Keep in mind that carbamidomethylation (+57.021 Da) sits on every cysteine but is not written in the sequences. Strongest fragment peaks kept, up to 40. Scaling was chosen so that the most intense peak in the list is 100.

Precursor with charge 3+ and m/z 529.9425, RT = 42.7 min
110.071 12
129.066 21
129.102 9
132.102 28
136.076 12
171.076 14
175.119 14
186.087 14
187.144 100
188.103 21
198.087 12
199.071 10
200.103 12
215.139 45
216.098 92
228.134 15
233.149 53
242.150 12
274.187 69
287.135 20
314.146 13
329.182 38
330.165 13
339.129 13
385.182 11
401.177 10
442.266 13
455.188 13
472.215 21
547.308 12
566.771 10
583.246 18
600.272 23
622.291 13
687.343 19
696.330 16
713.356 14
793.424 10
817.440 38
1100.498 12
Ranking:
1. TLLQSDHQYLDVR [90%]
Modified residues: none | Precursor mass error: +0.3 ppm | Bonds covered: 5 of 12 | Neutral mass: 1586.806 Da
Assignments: 187.14 a2; 274.19 y2; 215.14 b2; 329.18 LQS internal; 687.34 y11(2+); 175.12 y1; 442.27 LLQS internal; 622.29 y10-NH3(2+); 136.08 Y immonium; 110.07 H immonium; 566.77 y9(2+); 793.42 y6

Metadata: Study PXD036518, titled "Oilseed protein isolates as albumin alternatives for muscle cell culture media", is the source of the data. Conditions of this sample: organism: Brassica napus; material: rapeseed protein isolate; extract: alkaline extraction, acid precipitation, soluble at pH 7.2, ultrafiltration 3 kDa. The digestion used trypsin. Measured on Orbitrap Exploris 480 (HCD).